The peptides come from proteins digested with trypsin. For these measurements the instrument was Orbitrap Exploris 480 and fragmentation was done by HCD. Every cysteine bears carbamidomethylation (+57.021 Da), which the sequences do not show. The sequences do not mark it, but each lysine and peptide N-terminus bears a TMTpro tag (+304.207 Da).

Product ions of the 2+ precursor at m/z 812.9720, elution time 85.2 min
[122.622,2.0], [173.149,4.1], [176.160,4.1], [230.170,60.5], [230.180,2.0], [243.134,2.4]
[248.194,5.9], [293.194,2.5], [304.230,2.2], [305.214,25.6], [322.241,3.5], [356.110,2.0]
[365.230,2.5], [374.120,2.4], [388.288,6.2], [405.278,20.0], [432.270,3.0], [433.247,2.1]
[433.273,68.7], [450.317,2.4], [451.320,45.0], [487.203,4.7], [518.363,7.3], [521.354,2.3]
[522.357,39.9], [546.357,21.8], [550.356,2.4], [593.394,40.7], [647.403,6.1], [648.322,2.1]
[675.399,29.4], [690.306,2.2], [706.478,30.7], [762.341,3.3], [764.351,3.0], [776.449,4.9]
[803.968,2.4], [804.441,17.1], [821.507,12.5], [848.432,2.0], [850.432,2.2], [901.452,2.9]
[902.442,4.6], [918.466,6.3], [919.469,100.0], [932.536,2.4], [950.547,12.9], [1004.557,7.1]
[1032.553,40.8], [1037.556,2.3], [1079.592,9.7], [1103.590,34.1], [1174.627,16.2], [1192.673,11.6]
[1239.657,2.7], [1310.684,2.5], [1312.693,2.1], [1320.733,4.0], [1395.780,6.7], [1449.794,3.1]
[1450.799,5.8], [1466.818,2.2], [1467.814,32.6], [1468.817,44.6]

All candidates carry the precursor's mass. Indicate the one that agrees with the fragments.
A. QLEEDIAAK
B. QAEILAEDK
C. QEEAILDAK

A, sequence QLEEDIAAK. Matches (b and y ions) = 16 for A, 4 for B and 6 for C.

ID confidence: near certain
Identified fragments:
| m/z | ion |
|---|---|
| 243.134 | int LE |
| 305.214 | cleaved tag |
| 356.110 | int EED-H2O |
| 374.120 | int EED |
| 405.278 | a1 |
| 433.273 | b1 |
| 451.320 | y1 |
| 487.203 | int LEED |
| 518.363 | a2 |
| 522.357 | y2 |
| 546.357 | b2 |
| 593.394 | y3 |
| 647.403 | a3 |
| 675.399 | b3 |
| 706.478 | y4 |
| 776.449 | a4 |
| 803.968 | precursor-H2O 2+ |
| 804.441 | b4 |
| 821.507 | y5 |
| 901.452 | b5-H2O |
| 902.442 | b5-NH3 |
| 919.469 | b5 |
| 932.536 | y6-H2O |
| 950.547 | y6 |
| 1004.557 | a6 |
| 1032.553 | b6 |
| 1079.592 | y7 |
| 1103.590 | b7 |
| 1174.627 | b8 |
| 1192.673 | y8 |